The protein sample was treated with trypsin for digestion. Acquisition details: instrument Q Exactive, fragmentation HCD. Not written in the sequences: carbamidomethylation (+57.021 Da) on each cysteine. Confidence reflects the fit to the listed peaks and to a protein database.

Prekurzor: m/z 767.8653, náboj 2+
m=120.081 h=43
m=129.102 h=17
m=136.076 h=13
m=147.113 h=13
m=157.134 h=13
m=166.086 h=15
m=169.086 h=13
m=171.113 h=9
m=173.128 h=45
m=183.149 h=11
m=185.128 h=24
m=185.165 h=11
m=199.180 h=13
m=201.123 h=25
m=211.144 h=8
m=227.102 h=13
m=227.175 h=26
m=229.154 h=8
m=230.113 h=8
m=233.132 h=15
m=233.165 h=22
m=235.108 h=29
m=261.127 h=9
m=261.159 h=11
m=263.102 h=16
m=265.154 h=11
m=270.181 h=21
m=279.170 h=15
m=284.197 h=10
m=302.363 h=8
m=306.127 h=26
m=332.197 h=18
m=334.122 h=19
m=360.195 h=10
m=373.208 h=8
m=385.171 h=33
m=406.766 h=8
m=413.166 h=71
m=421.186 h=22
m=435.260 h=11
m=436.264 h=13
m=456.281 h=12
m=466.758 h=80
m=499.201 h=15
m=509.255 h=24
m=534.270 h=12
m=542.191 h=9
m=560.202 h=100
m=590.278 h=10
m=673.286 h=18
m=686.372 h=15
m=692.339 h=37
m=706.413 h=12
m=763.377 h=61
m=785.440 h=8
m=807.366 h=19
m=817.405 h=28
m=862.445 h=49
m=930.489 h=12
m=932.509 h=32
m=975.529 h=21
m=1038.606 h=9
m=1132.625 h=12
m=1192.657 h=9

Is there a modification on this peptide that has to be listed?
Yes, the peptide bears cyclisation to pyroglutamate on the N-terminus and oxidation on M5.

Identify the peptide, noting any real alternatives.
[Gln->pyro-Glu]-QSDVM[Oxidation]IVAGTLCNK
Assignment confidence: almost certain

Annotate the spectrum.
y1-18 (129.102), y1 (147.113), internal-AGT (230.113), internal-IVA (284.197), internal-VM[Oxidation]I (360.195), a4 (385.171), b4 (413.166), y3 (421.186), y4 (534.270), b5-18 (542.191), b5 (560.202), b6 (673.286), y6 (692.339), y7 (763.377), y8 (862.445), y9 (975.529)

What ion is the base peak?
The ion at m/z 560.202 is b5, corresponding to the first 5 residues (QSDVM), charge 1+.

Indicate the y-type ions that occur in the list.
y1, y3, y4, y6, y7, y8 and y9.

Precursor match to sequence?
The theoretical value, m/z 767.8656, yields a relative error of -0.4 ppm.